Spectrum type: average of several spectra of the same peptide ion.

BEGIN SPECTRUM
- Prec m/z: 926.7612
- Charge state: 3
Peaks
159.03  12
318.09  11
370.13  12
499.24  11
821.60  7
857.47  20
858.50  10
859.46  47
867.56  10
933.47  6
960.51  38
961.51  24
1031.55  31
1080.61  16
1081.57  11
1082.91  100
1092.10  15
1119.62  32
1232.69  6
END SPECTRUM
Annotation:
y9: 859.46
y10 +T: 960.51
y11 +A: 1031.55
y22(2+): 1082.91
b3 +TES: 318.09
b8: 857.47
b5-H2O: 499.24
b11-H3PO4: 1080.61
b8 iso1: 858.50
b11-H3PO4 iso1: 1081.57
Candidates:
1. TESAQPSRPGS[+79.9663]PGSQISATGSEAAPTAR [65%]
2. TESAQPSRPGSPGS[+79.9663]QISATGSEAAPTAR [10%]
3. TESAQPSRPGSPGSQIS[+79.9663]ATGSEAAPTAR [10%]
Positional isomers that this scan does not fully resolve.

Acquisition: The sample was prepared from Zea mays. Fragmentation by HCD. MS2 resolution: low (0.5 m/z tolerance).